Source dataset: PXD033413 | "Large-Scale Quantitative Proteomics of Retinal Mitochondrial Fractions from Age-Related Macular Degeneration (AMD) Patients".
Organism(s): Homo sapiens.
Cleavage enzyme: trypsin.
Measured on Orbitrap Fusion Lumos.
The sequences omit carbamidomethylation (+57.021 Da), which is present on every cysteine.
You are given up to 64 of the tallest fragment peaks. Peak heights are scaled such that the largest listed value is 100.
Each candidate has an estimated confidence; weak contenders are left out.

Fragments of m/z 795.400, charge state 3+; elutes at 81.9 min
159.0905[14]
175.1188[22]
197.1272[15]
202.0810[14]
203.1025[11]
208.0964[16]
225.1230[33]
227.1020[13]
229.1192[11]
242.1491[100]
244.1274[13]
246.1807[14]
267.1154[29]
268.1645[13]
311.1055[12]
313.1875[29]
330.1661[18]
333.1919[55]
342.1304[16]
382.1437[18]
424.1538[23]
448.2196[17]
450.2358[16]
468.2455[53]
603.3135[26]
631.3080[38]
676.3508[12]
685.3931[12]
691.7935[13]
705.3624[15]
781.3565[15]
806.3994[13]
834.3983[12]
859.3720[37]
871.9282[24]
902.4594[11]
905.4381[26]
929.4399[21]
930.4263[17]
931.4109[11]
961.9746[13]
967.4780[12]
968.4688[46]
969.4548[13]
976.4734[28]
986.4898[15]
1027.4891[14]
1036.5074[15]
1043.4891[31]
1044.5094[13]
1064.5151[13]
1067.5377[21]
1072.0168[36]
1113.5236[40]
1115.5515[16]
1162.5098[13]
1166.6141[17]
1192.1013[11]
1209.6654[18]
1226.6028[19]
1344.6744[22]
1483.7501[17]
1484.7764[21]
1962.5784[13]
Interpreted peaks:
333.1919  y2
448.2196  y3
705.3624  y5
834.3983  y6
905.4381  y7
976.4734  y8
1113.5236  y9
1226.6028  y10
1483.7501  y13
806.3994  y14++
871.9282  y15++
929.4399  y16++
1036.5074  y18++
1072.0168  y19++
242.1491  b2
313.1875  b3
225.1230  b2-NH3
1027.4891  b10-H2O
330.1661  internal TLD
159.0905  W immonium
What it could be:
- LQATLDMQSGIIHAAEEKDWK	0.99
Modifications: none
Elemental formula: C104H166N28O34S
Calculated monoisotopic mass: 2383.1842 Da
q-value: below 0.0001
Protein: 26S proteasome non-ATPase regulatory subunit 11 (PSMD11, O00231)
Position in protein: 206-226
Protein's organism: Homo sapiens
Stretches of unproven order: L1-Q2, T4-L5, S9-I11, E17-K18, W20-K21